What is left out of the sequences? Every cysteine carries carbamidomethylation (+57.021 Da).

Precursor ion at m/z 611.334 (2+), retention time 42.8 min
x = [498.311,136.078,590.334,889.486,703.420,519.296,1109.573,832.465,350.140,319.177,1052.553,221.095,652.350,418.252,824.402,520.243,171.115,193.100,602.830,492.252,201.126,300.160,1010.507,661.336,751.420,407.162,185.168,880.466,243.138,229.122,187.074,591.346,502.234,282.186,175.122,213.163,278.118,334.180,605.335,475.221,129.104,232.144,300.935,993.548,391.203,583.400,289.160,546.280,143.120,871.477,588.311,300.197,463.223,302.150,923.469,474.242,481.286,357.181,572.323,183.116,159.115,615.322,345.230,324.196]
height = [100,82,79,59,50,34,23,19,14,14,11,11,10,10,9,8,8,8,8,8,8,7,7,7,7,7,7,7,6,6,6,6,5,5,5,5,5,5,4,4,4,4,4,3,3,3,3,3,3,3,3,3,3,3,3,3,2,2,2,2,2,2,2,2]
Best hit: EVIEVGSAVYR
Reliability: probable
Calculated monoisotopic mass: 1220.6401 Da | Matched intensity: 18% | Cleavages seen: 5 of 10 | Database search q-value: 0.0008 | From protein: Polyketide cyclase (CNY62_03600, A0A291BWF3) | Location: 129-139 | Precursor neutral mass: 1220.653 Da | Residues the ladder does not order: E1-V2, G6-Y10
Fragment assignments: 175.122 y1, 652.350 y6, 751.420 y7, 880.466 y8, 993.548 y9, 229.122 b2, 289.160 y5-H2O++, 324.196 b3-H2O, 201.126 a2, 136.078 imm. Y
Looks chimeric with: LGYGEIATVSGR (2+, m/z 611.83): 171.115 b2, 232.144 y2, 319.177 y3, 334.180 b3, 391.203 b4, 519.296 y5, 590.334 y6, 703.420 y7, 832.465 y8, 889.486 y9, 1052.553 y10, 1109.573 y11

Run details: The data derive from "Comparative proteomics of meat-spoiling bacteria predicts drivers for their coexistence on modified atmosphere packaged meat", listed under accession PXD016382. The sample: material: bacterial cells; medium: meat simulation medium; time: exponential growth phase. Proteins were proteolysed with trypsin. For these measurements the instrument was Q Exactive HF-X and fragmentation was done by HCD.